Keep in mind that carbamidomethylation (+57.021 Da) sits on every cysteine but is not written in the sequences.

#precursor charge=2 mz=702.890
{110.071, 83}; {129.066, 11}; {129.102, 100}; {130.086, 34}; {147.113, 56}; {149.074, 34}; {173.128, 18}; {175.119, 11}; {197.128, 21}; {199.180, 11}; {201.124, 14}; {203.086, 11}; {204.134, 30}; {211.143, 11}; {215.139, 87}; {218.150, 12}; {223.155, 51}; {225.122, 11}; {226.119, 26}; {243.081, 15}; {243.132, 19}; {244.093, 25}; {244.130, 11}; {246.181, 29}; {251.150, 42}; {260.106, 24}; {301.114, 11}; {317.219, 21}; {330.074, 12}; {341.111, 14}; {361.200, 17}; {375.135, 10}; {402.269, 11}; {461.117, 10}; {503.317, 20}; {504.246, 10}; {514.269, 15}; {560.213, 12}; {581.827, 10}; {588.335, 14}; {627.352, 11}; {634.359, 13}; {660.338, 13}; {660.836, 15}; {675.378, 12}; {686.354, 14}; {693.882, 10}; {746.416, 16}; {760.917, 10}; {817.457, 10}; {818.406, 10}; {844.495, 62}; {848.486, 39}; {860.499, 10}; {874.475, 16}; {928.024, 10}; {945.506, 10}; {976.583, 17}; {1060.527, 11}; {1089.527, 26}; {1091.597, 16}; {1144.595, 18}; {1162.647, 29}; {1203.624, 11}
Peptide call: EIADKFINEVVK, probability 99%
Formula: C64H105N15O20; Backbone bonds with an ion: 7 of 11; Organism: Mus musculus; Residues whose order the peaks leave open: E1-I2, A3-D4, F6-I7, N8-E9
Peak labels: 129.102 -> y1-H2O, 130.086 -> y1-NH3, 147.113 -> y1, 215.139 -> a2, 225.122 -> b2-H2O, 243.132 -> b2, 246.181 -> y2, 504.246 -> int. FINE, 581.827 -> y10++, 588.335 -> y5, 686.354 -> b6-H2O, 693.882 -> parent-H2O++, 848.486 -> y7, 976.583 -> y8, 1060.527 -> b9, 1162.647 -> y10
Another precursor seems to contribute: MQDNAPLMTALAK [z=2] - 218.150 -> y2, 260.106 -> b2, 375.135 -> b3, 402.269 -> y4, 503.317 -> y5, 560.213 -> b5, 634.359 -> y6, 844.495 -> y8, 1144.595 -> y11

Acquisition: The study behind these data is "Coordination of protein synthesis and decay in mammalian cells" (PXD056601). The sample derives from Mus musculus. Protease: trypsin. Instrument = Orbitrap Exploris 480; fragmentation = HCD.